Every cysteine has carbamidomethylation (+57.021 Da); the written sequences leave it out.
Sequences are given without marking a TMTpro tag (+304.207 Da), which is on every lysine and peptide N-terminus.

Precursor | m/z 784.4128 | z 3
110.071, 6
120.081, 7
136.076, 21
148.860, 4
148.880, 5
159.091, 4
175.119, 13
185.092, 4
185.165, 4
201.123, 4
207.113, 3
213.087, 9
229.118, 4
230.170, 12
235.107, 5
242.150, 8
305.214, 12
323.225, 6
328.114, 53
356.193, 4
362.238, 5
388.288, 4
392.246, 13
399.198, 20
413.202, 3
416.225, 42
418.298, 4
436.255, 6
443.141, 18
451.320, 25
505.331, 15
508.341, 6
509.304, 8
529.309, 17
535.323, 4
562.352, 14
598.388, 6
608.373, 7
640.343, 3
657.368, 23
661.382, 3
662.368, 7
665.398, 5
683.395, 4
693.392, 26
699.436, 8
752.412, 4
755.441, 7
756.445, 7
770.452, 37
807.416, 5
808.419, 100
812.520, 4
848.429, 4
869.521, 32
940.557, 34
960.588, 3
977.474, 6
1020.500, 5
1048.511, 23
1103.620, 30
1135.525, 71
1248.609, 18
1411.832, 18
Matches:
* SIGMDPDDIYAVIQIPGSR: 99%
Modified residues: only the fixed ones
Calculated mass: 2350.2163 Da
Error: +0.1 ppm
Bonds covered: 15 of 18
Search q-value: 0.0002
Neutral mass: 2350.217 Da
Order not shown by the fragments: P6-D7, P16-S18
Ions assigned: 136.076 immonium Y, 175.119 y1, 185.092 int. DP-CO, 201.123 int. DI-CO, 207.113 int. YA-CO, 213.087 int. DP, 229.118 int. DI, 235.107 int. YA, 242.150 int. IQ, 305.214 intact tag, 328.114 int. DPD, 392.246 b1, 399.198 y4-NH3, 416.225 y4, 443.141 int. DPDD, 505.331 b2, 529.309 y5, 562.352 b3, 640.343 y6-NH3, 657.368 y6, 665.398 a4, 693.392 b4, 770.452 y7, 808.419 b5, 869.521 y8, 940.557 y9, 1020.500 b7, 1103.620 y10, 1135.525 b8, 1248.609 b9
Looks chimeric with: GFVFITFK, charge 2, m/z 783.98; its peaks: 451.320 y1, 509.304 b2, 598.388 y2, 608.373 b3, 699.436 y3, 755.441 b4, 812.520 y4

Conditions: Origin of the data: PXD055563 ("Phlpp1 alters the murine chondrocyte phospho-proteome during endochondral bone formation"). Source species: Mus musculus. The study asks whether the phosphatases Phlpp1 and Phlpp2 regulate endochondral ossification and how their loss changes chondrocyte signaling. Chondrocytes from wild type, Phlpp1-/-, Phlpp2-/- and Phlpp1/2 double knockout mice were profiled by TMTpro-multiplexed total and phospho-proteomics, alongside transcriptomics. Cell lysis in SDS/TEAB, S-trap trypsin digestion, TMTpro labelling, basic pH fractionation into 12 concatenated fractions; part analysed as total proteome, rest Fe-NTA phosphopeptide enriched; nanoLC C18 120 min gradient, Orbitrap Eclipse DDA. The sample: material: chondrocytes; extract: total protein (unenriched); fraction: 07. Enzyme used for proteolysis: trypsin.